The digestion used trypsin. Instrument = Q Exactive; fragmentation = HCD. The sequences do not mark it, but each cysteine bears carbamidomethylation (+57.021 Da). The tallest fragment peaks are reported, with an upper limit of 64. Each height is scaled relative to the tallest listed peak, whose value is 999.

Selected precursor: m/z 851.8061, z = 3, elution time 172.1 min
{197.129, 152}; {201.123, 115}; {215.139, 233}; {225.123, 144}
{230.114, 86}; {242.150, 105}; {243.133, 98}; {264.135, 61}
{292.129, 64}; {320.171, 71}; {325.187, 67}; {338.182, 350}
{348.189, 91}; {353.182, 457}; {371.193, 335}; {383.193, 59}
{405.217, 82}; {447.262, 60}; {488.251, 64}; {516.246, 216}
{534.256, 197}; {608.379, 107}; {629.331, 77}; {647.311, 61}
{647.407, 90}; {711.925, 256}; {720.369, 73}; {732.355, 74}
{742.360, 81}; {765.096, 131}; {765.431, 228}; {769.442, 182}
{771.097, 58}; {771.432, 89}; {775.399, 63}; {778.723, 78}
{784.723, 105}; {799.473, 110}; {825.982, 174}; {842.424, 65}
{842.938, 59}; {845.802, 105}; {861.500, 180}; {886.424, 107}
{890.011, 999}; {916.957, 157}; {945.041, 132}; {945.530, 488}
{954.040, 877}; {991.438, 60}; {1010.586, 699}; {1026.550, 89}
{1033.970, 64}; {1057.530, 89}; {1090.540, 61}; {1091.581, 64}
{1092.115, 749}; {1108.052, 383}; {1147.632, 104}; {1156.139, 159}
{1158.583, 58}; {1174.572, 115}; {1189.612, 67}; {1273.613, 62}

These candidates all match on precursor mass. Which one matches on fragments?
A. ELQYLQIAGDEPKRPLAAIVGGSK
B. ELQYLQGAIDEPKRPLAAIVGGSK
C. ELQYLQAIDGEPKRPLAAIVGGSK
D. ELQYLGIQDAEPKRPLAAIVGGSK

(B)
Number of matched b and y ions: 14 for A, 16 for B, 13 for C and 11 for D.

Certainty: 98%
Interpreted peaks:
a2: 215.139
b2-18: 225.123
int. LQ: 242.150
b2: 243.133
int. QY-28: 264.135
int. QY: 292.129
y4: 348.189
b3-18: 353.182
b3: 371.193
int. LQY: 405.217
y5: 447.262
b4-18: 516.246
b4: 534.256
b5-18: 629.331
y13^2: 647.407
y14^2: 711.925
y15^2: 769.442
y22^3: 771.097
y22^3 13C: 771.432
b6: 775.399
y16^2: 825.982
precursor-18^3: 845.802
y17^2: 861.500
b8-17: 886.424
y18^2: 890.011
y19-18^2: 945.041
y19-17^2: 945.530
y19^2: 954.040
y20^2: 1010.586
y21^2: 1092.115
y22-17^2: 1147.632
y22^2: 1156.139